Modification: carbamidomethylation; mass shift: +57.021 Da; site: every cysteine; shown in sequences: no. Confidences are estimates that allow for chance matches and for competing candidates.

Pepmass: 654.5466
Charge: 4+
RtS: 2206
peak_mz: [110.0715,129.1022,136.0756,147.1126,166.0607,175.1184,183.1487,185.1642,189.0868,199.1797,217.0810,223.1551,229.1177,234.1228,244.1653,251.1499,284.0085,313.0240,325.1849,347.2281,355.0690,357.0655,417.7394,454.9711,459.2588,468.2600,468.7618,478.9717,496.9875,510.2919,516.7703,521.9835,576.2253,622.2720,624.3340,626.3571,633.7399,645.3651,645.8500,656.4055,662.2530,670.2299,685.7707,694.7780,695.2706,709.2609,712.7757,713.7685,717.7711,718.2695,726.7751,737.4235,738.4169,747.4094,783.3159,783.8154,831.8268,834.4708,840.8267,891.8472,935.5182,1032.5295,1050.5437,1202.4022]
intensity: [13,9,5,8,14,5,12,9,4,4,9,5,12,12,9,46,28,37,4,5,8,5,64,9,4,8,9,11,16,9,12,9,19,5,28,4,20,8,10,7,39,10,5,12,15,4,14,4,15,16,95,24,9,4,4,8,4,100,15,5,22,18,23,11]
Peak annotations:
- immonium H, 110.0715
- y1-H2O, 129.1022
- immonium Y, 136.0756
- y1, 147.1126
- int(DT-CO), 189.0868
- int(DT), 217.0810
- a2, 223.1551
- int(LD), 229.1177
- b2, 251.1499
- int(PIN), 325.1849
- y3, 347.2281
- y7++, 417.7394
- y8-H2O++, 459.2588
- y8++, 468.2600
- y8++ isotope, 468.7618
- y4, 510.2919
- y9-H2O++, 516.7703
- b10++, 576.2253
- y5, 624.3340
- b11++, 633.7399
- b12++, 662.2530
- b13-H2O++, 717.7711
- b13-H2O++ isotope, 718.2695
- b13++, 726.7751
- y6, 737.4235
- b14++, 783.3159
- b15-H2O++, 831.8268
- y7, 834.4708
- b15++, 840.8267
- y8, 935.5182
- y9-H2O, 1032.5295
- y9, 1050.5437
Proposed peptide: IHSANHM(ox)DDNDGELDTPINYSLK
Reliability: confident
From protein: Adenomatous polyposis coli protein (APC, P25054)
Taxon: Homo sapiens
Neutral mass: 2614.157 Da
Stretches of unproven order: I1-H2, S3-N10, S21-L22

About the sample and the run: The sample originates from Homo sapiens. Digestion was done with trypsin. Peptide fragmentation: HCD.